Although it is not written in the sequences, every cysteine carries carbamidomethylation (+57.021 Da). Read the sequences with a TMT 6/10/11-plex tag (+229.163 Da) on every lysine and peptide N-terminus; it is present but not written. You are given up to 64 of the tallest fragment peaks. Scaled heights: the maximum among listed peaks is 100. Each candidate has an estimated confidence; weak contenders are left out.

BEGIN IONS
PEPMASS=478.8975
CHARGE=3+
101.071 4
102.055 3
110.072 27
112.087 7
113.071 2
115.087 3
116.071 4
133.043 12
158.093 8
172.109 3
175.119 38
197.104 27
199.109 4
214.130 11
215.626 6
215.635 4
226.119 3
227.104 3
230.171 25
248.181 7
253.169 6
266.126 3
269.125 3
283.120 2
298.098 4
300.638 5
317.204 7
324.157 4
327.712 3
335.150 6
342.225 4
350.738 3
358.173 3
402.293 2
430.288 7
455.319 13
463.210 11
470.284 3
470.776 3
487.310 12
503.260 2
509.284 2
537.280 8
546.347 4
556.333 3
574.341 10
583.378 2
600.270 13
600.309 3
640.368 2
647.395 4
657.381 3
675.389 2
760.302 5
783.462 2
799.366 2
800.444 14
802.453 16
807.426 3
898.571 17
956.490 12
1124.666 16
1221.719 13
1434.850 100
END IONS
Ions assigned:
y1: 175.119
y2: 335.150
y3: 463.210
y4: 600.270
y4^2: 300.638
y5: 760.302
b1: 317.204
b2: 430.288
b3: 487.310
b4: 574.341
b5: 675.389
y1-NH3: 158.093
b4-H2O: 556.333
b5-H2O: 657.381
a2: 402.293
a4: 546.347
a5: 647.395
immonium Q: 101.071
immonium H: 110.072
immonium R-NH3: 112.087
immonium C(cam): 133.043
whole tag: 230.171
Peptide matches:
1. SLGSTCHQCR, very strong, 99%
Mods: only the fixed ones
Molecular formula: C53[13C]4H96N19[15N]O19S2
Error: +0.0 ppm
Intensity explained: 38%
Cleavages seen: 9 of 9
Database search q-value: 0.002
Source protein: Cell division cycle-associated protein 7 (CDCA7, Q9BWT1)
Organism: Homo sapiens
Measured neutral mass: 1433.671 Da

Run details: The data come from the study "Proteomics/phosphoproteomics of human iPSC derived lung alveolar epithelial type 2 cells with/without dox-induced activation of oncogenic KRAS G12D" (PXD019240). The analysed material came from Homo sapiens. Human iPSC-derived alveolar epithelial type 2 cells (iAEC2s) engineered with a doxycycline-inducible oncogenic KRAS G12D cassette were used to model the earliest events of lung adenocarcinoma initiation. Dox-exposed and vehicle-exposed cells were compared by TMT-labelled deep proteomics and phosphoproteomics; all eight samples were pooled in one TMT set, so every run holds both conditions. Recorded for this sample: strain: iPSC line with NKX2-1 GFP and SFTPC tdTomato reporters; material: iPSC-derived alveolar epithelial type 2 cells; genotype: doxycycline-inducible KRAS G12D in AAVS1; extract: whole proteome; tmt mix: doxycycline vs vehicle. Protein digestion was performed with trypsin. These spectra were measured on Q Exactive HF-X. The peak lists were processed by MaxQuant, which moves fragments of known charge to their 1+ m/z.